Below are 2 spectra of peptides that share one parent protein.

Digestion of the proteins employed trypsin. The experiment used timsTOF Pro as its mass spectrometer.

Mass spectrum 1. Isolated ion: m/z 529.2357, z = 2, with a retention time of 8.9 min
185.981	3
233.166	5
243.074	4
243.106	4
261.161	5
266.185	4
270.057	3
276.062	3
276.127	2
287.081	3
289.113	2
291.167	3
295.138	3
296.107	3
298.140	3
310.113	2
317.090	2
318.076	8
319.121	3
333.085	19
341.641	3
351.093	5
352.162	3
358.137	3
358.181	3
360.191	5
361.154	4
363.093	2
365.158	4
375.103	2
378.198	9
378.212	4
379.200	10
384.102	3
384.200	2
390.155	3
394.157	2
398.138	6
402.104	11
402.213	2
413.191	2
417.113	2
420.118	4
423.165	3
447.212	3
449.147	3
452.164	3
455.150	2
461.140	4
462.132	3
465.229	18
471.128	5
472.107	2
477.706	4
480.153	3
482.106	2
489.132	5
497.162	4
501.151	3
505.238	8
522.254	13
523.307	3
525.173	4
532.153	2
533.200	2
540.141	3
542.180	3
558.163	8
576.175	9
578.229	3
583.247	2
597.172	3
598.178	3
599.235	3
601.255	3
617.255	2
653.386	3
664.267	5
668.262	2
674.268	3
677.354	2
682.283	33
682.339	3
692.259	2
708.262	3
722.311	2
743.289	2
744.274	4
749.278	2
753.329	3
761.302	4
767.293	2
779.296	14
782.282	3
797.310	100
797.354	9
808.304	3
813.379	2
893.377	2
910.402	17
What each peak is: 233.166 a2; 261.161 b2; 291.167 y3; 333.085 internal DC(+57.02)G; 341.641 y7²⁺; 358.181 b3-H2O; 360.191 y4-H2O; 378.198 y4; 390.155 y8-H2O²⁺; 420.118 internal DC(+57.02)GS; 447.212 y5-H2O; 465.229 y5; 522.254 y6; 664.267 y7-H2O; 682.283 y7; 749.278 b7-H2O; 767.293 b7; 779.296 y8-H2O; 797.310 y8; 893.377 y9-NH3; 910.402 y9
Proposed peptide: FIDC(+57.02)GSSSGK
Reliability: very strong, 99%

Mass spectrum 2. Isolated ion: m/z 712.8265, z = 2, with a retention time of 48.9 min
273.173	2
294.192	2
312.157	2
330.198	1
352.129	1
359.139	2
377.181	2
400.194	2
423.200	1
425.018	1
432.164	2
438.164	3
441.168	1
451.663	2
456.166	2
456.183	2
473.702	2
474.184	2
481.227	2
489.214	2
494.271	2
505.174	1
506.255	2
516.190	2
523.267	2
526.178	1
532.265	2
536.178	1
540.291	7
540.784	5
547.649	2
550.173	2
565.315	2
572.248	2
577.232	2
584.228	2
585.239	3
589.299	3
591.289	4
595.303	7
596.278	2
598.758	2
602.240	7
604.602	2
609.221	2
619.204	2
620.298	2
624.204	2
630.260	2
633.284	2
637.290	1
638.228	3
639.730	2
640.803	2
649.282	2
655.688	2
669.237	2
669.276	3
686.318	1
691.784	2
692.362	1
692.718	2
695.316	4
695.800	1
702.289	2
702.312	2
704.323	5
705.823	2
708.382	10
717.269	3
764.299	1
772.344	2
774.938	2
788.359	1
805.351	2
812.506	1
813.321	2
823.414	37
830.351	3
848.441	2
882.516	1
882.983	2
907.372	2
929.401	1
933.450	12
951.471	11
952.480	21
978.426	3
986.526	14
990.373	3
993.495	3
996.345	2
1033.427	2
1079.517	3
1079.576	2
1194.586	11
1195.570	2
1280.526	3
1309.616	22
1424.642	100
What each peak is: 359.139 b6²⁺; 456.166 b4-H2O; 474.184 b4; 489.214 b8²⁺; 540.291 y8²⁺; 584.228 b5-H2O; 595.303 y4; 602.240 b5; 704.323 p-NH3²⁺; 708.382 y5; 717.269 b6; 813.321 b7-NH3; 823.414 y6; 830.351 b7; 933.450 y7-H2O; 951.471 y7; 1079.576 y8; 1194.586 y9; 1309.616 y10; 1424.642 p
Proposed peptide: DDDKQDLFC(+57.02)IR
Reliability: very strong, 99%

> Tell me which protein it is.
NPC intracellular cholesterol transporter 2 (LOC116035603, A0A8D0CV95, Sander lucioperca).

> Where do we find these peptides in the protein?
FIDCGSSSGK (37-46), DDDKQDLFCIR (145-155).

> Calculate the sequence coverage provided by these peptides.
Of 162 residues, they cover 21 (13%).